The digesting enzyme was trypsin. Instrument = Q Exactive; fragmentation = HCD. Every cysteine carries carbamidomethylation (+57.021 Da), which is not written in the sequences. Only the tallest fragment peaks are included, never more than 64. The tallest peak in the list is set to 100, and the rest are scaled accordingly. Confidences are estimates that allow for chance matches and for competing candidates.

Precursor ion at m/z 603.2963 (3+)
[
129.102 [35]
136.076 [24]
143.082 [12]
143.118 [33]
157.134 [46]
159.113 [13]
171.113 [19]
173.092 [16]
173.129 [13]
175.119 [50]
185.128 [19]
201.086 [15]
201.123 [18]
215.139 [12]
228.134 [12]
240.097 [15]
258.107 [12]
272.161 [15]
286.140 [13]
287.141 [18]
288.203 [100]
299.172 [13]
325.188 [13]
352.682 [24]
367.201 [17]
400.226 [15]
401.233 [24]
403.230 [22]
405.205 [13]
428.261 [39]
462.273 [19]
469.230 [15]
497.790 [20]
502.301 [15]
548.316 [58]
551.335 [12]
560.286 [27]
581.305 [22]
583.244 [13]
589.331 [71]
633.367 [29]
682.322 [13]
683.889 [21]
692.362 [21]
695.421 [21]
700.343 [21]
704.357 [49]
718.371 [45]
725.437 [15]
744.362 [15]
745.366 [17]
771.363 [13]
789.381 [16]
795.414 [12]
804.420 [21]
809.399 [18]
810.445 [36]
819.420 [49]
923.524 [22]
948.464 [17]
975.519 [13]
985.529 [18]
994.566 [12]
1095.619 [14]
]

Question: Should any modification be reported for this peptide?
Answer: Yes, it is modified: oxidation on M4.

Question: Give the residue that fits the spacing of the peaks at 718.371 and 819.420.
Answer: The residue mass of threonine (T) is 101.048, which matches the gap of 101.049.

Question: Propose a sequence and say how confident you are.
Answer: {"EQIM[+15.9949]TVAAETESVDIR": "99%"}

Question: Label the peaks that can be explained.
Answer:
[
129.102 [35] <?>
136.076 [24] <?>
143.082 [12] <?>
143.118 [33] <?>
157.134 [46] <?>
159.113 [13] <?>
171.113 [19] <?>
173.092 [16] <?>
173.129 [13] <?>
175.119 [50] <y1>
185.128 [19] <?>
201.086 [15] <?>
201.123 [18] <?>
215.139 [12] <?>
228.134 [12] <?>
240.097 [15] <b2-H2O>
258.107 [12] <b2>
272.161 [15] <internal-TVA>
286.140 [13] <?>
287.141 [18] <?>
288.203 [100] <y2>
299.172 [13] <?>
325.188 [13] <?>
352.682 [24] <?>
367.201 [17] <?>
400.226 [15] <?>
401.233 [24] <?>
403.230 [22] <y3>
405.205 [13] <?>
428.261 [39] <?>
462.273 [19] <?>
469.230 [15] <?>
497.790 [20] <?>
502.301 [15] <y4>
548.316 [58] <?>
551.335 [12] <?>
560.286 [27] <?>
581.305 [22] <?>
583.244 [13] <?>
589.331 [71] <y5>
633.367 [29] <?>
682.322 [13] <?>
683.889 [21] <?>
692.362 [21] <?>
695.421 [21] <?>
700.343 [21] <?>
704.357 [49] <?>
718.371 [45] <y6>
725.437 [15] <?>
744.362 [15] <?>
745.366 [17] <?>
771.363 [13] <b7-H2O>
789.381 [16] <b7>
795.414 [12] <?>
804.420 [21] <?>
809.399 [18] <?>
810.445 [36] <?>
819.420 [49] <y7>
923.524 [22] <?>
948.464 [17] <y8>
975.519 [13] <?>
985.529 [18] <?>
994.566 [12] <?>
1095.619 [14] <?>
]

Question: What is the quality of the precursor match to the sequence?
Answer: The expected m/z is 603.2963, making the error +0.1 ppm.